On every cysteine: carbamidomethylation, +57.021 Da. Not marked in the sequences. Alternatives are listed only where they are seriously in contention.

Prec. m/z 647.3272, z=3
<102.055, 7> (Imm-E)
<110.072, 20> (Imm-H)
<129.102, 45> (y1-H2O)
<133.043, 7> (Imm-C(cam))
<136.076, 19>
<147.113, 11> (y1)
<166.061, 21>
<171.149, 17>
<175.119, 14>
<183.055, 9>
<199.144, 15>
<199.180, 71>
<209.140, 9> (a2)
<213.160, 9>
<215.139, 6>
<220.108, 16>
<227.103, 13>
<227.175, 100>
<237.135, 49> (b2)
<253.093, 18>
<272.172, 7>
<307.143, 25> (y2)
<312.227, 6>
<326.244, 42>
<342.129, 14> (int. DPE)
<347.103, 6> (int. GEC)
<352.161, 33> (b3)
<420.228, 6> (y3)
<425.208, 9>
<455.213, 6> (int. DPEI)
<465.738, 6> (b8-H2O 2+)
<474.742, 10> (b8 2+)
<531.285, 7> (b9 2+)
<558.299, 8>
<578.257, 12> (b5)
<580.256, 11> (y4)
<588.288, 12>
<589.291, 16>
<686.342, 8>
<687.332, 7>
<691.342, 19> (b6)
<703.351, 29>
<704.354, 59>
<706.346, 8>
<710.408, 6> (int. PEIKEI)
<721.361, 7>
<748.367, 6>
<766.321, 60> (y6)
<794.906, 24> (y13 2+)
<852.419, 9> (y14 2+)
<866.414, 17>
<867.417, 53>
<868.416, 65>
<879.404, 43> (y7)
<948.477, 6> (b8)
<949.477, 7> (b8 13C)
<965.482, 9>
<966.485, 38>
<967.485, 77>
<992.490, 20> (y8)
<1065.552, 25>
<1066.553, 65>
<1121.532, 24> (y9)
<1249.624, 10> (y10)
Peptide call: VHDPEIKEIIGECICK
How sure: secure
Mass error: +2.8 ppm
Cleavages seen: 12 of 15
Source protein: Serine/threonine-protein kinase WNK2 (WNK2, Q9Y3S1)
Observed mass: 1938.960 Da

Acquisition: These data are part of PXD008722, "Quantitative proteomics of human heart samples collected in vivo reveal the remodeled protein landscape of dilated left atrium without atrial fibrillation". The sample derives from Homo sapiens. Digestion was done with trypsin. Instrument: Q Exactive; fragmentation: HCD.